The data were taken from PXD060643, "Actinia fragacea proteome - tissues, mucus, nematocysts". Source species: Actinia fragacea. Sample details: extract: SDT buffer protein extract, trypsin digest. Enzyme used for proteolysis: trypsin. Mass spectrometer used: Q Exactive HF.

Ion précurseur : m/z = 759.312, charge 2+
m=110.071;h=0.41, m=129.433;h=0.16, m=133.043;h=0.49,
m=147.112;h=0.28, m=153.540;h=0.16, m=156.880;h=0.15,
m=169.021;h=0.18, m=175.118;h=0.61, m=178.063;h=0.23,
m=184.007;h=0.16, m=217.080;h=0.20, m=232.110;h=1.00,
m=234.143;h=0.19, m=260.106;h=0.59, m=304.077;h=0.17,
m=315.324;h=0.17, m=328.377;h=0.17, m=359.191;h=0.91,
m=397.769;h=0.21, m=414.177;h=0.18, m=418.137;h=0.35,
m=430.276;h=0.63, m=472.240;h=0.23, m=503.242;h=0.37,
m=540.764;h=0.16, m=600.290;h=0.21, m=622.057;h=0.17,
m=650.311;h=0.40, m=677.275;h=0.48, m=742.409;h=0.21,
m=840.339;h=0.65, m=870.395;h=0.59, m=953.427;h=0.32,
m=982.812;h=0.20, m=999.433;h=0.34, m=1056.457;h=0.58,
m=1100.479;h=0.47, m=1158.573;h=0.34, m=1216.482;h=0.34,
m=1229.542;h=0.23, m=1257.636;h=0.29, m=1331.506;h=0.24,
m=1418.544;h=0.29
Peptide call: VSDC(+57.02)GEGYFGSPDK (0.99)
Chemical formula: C64H92N16O25S | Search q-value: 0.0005 | Residues whose order the peaks leave open: G7-Y8, G10-S11, P12-D13
Ion assignments: 133.043 [imm(C(cam))]; 147.112 [y1]; 359.191 [y3]; 503.242 [y5]; 650.311 [y6]; 870.395 [y8]; 999.433 [y9]; 1056.457 [y10]; 1216.482 [y11]; 1331.506 [y12]; 1418.544 [y13]